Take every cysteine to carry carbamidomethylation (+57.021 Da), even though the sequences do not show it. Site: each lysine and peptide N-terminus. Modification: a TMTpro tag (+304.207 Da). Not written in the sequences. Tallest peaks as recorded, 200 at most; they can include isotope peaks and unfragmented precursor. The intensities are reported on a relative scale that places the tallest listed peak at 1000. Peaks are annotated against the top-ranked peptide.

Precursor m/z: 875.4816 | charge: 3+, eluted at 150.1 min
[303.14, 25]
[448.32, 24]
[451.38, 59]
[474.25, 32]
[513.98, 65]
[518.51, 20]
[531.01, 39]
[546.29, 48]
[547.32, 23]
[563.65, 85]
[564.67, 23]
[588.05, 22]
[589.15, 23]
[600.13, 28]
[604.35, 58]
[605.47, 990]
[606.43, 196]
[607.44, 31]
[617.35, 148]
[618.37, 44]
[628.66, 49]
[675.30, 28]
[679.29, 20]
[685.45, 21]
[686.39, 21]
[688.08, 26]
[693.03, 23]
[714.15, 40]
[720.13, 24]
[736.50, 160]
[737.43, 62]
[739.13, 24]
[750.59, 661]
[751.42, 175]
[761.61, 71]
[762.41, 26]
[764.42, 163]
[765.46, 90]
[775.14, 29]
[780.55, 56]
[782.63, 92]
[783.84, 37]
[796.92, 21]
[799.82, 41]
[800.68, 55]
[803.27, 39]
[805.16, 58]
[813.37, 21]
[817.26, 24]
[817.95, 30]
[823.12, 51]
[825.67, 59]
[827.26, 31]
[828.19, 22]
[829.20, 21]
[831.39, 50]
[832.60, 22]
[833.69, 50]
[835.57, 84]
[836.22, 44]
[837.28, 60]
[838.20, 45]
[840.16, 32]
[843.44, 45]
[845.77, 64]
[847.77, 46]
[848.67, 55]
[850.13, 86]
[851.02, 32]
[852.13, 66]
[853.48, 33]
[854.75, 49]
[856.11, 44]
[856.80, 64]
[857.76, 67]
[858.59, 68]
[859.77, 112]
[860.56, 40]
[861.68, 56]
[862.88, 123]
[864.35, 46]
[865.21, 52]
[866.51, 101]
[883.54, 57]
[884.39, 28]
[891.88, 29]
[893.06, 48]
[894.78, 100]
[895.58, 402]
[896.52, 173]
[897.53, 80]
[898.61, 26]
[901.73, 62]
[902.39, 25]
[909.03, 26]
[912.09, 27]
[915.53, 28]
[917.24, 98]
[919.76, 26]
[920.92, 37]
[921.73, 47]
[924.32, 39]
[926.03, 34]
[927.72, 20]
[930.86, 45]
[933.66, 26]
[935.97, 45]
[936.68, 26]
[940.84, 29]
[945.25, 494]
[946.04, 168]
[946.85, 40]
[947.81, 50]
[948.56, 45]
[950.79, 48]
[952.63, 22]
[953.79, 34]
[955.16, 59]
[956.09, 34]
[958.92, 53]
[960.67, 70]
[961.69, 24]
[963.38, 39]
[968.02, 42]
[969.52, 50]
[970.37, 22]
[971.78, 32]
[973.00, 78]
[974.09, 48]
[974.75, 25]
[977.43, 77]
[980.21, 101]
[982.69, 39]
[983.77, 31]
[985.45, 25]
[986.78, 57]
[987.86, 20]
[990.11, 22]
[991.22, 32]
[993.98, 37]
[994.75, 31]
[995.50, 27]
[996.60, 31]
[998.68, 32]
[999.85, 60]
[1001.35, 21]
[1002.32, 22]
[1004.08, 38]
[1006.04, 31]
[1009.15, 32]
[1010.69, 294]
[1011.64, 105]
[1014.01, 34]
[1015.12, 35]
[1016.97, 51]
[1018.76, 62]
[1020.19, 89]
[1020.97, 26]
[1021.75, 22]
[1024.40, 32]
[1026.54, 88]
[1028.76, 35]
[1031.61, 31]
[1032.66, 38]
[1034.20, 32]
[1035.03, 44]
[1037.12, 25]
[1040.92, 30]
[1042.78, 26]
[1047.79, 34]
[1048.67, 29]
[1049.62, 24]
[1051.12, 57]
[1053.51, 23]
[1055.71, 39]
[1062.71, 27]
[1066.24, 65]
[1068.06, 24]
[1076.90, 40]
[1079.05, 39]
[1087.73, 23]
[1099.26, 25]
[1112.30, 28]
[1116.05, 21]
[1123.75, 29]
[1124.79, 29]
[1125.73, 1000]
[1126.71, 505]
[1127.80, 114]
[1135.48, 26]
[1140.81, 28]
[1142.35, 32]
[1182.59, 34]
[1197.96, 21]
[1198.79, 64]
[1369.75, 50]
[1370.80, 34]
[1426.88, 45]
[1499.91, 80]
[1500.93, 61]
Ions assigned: 451.38 [y1 +K] | 605.47 [y3 +PG] | 736.50 [y4 +M] | 883.54 [y5 +F] | 1198.79 [y8 +PFA] | 1499.91 [y11 +PFG] | 750.59 [y11 2+] | 782.63 [b4] | 895.58 [b5 +I] | 1026.54 [b6 +M] | 1125.73 [b7 +V] | 563.65 [b7 2+] | 1426.88 [b10 +PFG] | 945.25 [b14 2+] | 1010.69 [b15 2+ +M] | 866.51 [y5-NH3] | 764.42 [b4-H2O] | 606.43 [y3 iso1] | 737.43 [y4 iso1] | 884.39 [y5 iso1] | 896.52 [b5 iso1] | 1126.71 [b7 iso1] | 1500.93 [y11 iso1]
Leading candidate: LSYNIMVPFGPFAFMPGK
ID confidence: 99%
PTMs: only the fixed ones
Calculated mass: 2623.4192 Da
Precursor mass error: +1.4 ppm
Share of listed intensity explained: 43%
Cleavages seen: 9 of 17
Source protein: Unconventional prefoldin RPB5 interactor 1 (URI1, O94763)
Protein positions: 72-89
Organism: Homo sapiens

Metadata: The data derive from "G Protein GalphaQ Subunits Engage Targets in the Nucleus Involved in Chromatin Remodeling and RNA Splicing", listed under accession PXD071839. Source organism: Homo sapiens. Biotin labeling (500 µM, 1 h), streptavidin pulldown, on-bead trypsin digestion, TMT10plex labeling, high-pH reversed-phase fractionation into 8 fractions; nano-LC C18 on Orbitrap Fusion with multinotch SPS-MS3; Proteome Discoverer 2.4. Digestion protease: trypsin. Run on Orbitrap Fusion, fragmented with CID. Fragment tolerance: 0.5 m/z.